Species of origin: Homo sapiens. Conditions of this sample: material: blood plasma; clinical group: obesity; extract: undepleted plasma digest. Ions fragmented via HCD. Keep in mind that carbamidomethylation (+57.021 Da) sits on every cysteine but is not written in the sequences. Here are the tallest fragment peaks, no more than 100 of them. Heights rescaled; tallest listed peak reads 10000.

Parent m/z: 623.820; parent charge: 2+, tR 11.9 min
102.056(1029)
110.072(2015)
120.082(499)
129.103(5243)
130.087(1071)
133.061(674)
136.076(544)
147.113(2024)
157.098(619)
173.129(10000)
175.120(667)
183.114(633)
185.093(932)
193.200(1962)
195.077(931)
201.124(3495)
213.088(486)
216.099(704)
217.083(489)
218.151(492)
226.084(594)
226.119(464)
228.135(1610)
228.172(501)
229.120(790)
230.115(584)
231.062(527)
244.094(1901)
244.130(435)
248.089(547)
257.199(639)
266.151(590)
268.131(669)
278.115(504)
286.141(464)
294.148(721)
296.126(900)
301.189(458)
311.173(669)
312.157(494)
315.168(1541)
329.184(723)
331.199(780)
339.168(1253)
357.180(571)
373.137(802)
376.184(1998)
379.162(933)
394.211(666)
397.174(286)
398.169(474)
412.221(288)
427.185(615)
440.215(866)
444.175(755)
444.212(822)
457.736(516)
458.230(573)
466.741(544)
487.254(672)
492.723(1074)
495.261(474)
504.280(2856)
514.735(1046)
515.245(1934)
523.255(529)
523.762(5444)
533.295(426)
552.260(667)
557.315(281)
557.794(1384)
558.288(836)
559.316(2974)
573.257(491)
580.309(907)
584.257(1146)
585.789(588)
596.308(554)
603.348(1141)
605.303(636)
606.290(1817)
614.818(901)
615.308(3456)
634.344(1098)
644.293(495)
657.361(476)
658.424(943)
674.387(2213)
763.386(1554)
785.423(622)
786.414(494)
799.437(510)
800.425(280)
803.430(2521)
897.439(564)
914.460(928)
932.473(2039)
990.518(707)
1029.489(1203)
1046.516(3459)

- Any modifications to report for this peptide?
  No, none to report.

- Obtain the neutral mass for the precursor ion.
  1245.625 Da. Working: subtract the proton mass 1.00728 from the m/z, then multiply by 2.

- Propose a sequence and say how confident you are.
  {"SLNEEAVKKDN": 0.99}

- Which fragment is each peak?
  102.06 [immonium E] | 133.06 [y1] | 173.13 [a2] | 183.11 [b2-H2O] | 201.12 [b2] | 216.10 [NE-CO internal] | 226.08 [NE-H2O internal] | 228.14 [LN internal] | 228.17 [VK internal] | 231.06 [y2-NH3] | 244.09 [NE internal] | 244.13 [KD internal] | 248.09 [y2] | 257.20 [KK internal] | 315.17 [b3] | 329.18 [y6-NH3++] | 339.17 [LNE-H2O internal] | 357.18 [LNE internal] | 373.14 [NEE internal] | 376.18 [y3] | 427.19 [b4-NH3] | 444.18 [NEEA internal] | 444.21 [b4] | 457.74 [y8-H2O++] | 458.23 [y8-NH3++] | 466.74 [y8++] | 487.25 [y4-NH3] | 504.28 [y4] | 515.25 [y9-NH3++] | 523.76 [y9++] | 557.79 [b10++] | 573.26 [b5] | 580.31 [y10++] | 603.35 [y5] | 614.82 [prec-H2O++] | 615.31 [prec-NH3++] | 644.29 [b6] | 657.36 [y6-NH3] | 674.39 [y6] | 785.42 [y7-H2O] | 803.43 [y7] | 914.46 [y8-H2O] | 932.47 [y8] | 1029.49 [y9-NH3] | 1046.52 [y9]

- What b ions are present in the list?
  b2, b3, b4, b5, b6 and b10.

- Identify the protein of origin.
  Alpha-2-macroglobulin (A2M, P01023), residues 1169 to 1179.

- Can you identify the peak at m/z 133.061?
  m/z: 133.061 | Ion: y1 | Description: the last residue (N), charge 1+